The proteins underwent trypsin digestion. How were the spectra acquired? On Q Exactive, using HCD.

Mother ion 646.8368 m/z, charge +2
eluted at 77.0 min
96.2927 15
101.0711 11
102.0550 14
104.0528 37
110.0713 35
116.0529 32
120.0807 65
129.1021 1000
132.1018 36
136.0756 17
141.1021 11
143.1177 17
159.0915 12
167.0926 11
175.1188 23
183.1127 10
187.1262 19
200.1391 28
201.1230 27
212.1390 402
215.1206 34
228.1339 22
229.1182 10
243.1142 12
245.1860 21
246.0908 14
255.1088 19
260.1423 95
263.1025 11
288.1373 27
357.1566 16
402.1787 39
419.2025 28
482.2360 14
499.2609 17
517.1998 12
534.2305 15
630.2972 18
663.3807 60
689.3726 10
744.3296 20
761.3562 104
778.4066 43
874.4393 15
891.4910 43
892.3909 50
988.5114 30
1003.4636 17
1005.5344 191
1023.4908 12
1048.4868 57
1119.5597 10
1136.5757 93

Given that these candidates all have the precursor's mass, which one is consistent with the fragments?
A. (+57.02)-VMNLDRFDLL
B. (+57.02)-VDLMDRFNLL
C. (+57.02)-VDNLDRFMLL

Candidate A. b and y ions with a match: 11 for A, 4 for B and 5 for C.

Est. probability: 0.90
Fragment matches: 129.1021 [a1] | 1005.5344 [y8] | 260.1423 [a2] | 1136.5757 [y9] | 120.0807 [imm. F] | 663.3807 [y5] | 1048.4868 [b8] | 891.4910 [y7] | 778.4066 [y6] | 402.1787 [b3] | 104.0528 [imm. M] | 132.1018 [y1] | 988.5114 [y8-NH3] | 419.2025 [internal DRF] | 200.1391 [internal NL-CO] | 288.1373 [b2] | 201.1230 [internal LD-CO] | 228.1339 [internal NL] | 245.1860 [y2] | 630.2972 [b5] | 499.2609 [internal NLDR] | 534.2305 [internal DRFD] | 246.0908 [internal MN] | 263.1025 [internal FD] | 229.1182 [internal LD]